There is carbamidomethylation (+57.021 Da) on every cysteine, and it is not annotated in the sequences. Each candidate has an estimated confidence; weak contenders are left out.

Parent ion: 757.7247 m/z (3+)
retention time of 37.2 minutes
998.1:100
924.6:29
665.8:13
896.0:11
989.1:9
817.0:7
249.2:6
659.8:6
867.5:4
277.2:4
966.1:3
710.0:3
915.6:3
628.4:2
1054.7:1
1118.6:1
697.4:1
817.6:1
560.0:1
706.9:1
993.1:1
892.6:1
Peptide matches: {"YIFGGTLTYHPM[Oxidation]ETLGVSLR": "90%"}
Precursor error: +5.2 ppm; Matched intensity: 94%; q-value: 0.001
Fragment ions: y10+ 1118.6, y11++ 628.4, y12++ 710.0, y14++ 817.0, y15++ 867.5, y16++ 896.0, y17++ 924.6, y18++ 998.1, y18+++ 665.8, b2+ 277.2, y17-H2O++ 915.6, y18-H2O++ 989.1, y18-H2O+++ 659.8, a2+ 249.2

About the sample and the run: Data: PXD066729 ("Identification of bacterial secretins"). Recorded for this sample: organism: Myxococcus xanthus; strain: DK1622; material: cell envelope. Digest: trypsin. Recorded with CID fragmentation (instrument: LTQ Orbitrap Elite). The fragment scans are low resolution (about ±0.5 m/z).